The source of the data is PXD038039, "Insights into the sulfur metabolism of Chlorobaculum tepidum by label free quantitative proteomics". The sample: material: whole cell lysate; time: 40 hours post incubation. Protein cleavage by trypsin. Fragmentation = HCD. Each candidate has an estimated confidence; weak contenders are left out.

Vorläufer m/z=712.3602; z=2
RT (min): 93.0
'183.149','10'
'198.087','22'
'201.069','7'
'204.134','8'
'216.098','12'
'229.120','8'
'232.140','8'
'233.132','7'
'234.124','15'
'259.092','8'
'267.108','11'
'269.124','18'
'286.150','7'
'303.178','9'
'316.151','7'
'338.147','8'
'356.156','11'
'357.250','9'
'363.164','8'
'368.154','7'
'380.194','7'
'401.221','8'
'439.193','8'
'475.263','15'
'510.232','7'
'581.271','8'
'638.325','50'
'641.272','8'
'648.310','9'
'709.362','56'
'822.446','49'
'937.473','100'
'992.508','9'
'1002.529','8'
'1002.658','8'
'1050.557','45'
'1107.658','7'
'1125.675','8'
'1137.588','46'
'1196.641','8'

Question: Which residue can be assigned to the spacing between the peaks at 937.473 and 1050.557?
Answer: gap=113.084; residue=leucine or isoleucine (L/I); residue mass=113.084

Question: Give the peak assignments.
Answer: y2+ +GR 232.140, y3+ +A 303.178, y5+ +TA 475.263, y6+ +Y 638.325, y7+ +A 709.362, y8+ +L 822.446, y9+ +D 937.473, y10+ +I 1050.557, y11+ +S 1137.588, b3+ +AGS 216.098, y3-NH3+ 286.150, b3-H2O+ 198.087, b4-H2O+ 269.124, b5-H2O+ 356.156, internal ID 229.120, internal SID 316.151

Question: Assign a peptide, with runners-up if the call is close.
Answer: AGSASIDLAYTAAGR
ID confidence: 99%

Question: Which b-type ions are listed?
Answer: b3.